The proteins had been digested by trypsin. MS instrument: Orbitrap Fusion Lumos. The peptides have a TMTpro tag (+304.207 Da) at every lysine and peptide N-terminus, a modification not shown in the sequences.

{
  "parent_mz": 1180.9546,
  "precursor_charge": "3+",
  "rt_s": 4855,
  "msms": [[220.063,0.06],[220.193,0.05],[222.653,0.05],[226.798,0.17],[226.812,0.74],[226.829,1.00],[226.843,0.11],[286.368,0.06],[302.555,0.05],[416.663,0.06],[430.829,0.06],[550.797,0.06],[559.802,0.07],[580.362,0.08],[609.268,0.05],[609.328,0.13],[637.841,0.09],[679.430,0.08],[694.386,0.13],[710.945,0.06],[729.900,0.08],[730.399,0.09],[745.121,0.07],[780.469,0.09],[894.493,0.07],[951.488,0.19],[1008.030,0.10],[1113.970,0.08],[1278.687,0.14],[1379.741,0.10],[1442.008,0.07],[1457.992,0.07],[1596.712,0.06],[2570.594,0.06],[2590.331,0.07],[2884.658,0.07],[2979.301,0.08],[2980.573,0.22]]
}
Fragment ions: y2+ +EK = 580.36, y3+ +V = 679.43, y4+ +T = 780.47, y9+ = 1278.69, y10+ +T = 1379.74, b6+ = 894.49, b8++ +SH = 559.80, b9++ +V = 609.33, b10++ +G = 637.84, b11++ +L = 694.39, b12++ +A = 729.90, b17++ = 951.49, b18++ +I = 1008.03, b8-H2O++ = 550.80, b12++ M+1 = 730.40
Sequences that fit:
1) NSGFIASHVGLAGGAEEIFTPEGNTTVEK | good
Modified residues: only the fixed ones
Intensity explained: 31%
Backbone bonds with an ion: 13 of 28
Observed mass: 3539.842 Da
Residues whose order the peaks leave open: N1-A6, S7-H8, G13-E17, P21-T25, E28-K29